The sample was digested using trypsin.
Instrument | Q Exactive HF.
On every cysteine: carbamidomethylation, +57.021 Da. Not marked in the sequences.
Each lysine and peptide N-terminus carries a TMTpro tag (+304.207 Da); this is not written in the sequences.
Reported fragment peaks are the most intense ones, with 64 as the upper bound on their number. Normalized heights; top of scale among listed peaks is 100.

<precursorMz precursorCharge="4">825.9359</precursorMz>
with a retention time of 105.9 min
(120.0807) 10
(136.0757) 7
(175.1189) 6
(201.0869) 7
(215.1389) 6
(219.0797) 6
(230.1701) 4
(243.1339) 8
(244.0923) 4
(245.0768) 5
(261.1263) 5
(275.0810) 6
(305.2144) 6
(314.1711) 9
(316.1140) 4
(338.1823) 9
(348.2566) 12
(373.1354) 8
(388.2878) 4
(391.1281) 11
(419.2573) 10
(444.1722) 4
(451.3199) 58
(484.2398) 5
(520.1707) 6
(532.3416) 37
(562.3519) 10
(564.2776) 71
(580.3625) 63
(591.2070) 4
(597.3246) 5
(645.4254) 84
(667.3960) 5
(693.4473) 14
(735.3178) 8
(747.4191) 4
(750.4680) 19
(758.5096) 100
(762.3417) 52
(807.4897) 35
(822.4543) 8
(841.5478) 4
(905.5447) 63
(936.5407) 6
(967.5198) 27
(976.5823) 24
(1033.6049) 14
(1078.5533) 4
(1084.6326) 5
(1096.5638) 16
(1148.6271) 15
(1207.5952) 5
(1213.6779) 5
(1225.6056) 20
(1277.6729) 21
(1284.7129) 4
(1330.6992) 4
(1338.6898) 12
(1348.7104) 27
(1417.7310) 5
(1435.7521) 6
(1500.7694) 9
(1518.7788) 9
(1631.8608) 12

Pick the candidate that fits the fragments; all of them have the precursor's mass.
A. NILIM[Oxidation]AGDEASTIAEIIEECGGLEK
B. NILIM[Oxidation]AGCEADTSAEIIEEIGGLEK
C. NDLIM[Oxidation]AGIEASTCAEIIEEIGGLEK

Option: A; peptide: NILIM[Oxidation]AGDEASTIAEIIEECGGLEK. The b and y ions that match come to 20 for A, 12 for B and 10 for C.

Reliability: firm
Peak labels: 451.32 = y1, 580.36 = y2, 693.45 = y3, 750.47 = y4, 807.49 = y5, 967.52 = y6, 1096.56 = y7, 1225.61 = y8, 1338.69 = y9, 419.26 = b1, 532.34 = b2, 645.43 = b3, 758.51 = b4, 905.54 = b5, 976.58 = b6, 1033.60 = b7, 1148.63 = b8, 1277.67 = b9, 1348.71 = b10, 1435.75 = b11, 562.35 = y2-H2O, 1078.55 = y7-H2O, 1207.60 = y8-H2O, 841.55 = b5-CH4SO, 1084.63 = b8-CH4SO, 1213.68 = b9-CH4SO, 1284.71 = b10-CH4SO, 1330.70 = b10-H2O, 1417.73 = b11-H2O, 1518.78 = b12-H2O, 1631.86 = b13-H2O, 201.09 = int(EA), 215.14 = int(TI), 219.08 = int(M[Oxidation]A), 243.13 = int(EI), 244.09 = int(AGD), 245.08 = int(DE), 261.13 = int(IM[Oxidation]), 275.08 = int(CGG), 314.17 = int(IAE), 316.11 = int(DEA), 373.14 = int(AGDE), 391.13 = int(M[Oxidation]AGD), 305.21 = cleaved tag